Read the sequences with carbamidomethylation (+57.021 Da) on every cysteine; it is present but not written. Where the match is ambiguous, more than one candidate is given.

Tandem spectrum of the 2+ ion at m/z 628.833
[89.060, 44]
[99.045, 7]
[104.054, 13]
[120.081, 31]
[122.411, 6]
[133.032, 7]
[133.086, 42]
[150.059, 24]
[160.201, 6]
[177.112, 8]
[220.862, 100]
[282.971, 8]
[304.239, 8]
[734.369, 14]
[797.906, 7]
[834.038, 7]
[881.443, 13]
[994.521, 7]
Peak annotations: imm(M) (104.05), imm(F) (120.08), y1 (150.06), b6 (734.37), b7 (881.44), b8 (994.52)
Call: KIDFTEFLLM
How sure: 0.90
Backbone bonds with an ion: 4 of 9
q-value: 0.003
Neutral mass: 1255.651 Da

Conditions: enzyme=trypsin. Measured on Q Exactive HF (HCD).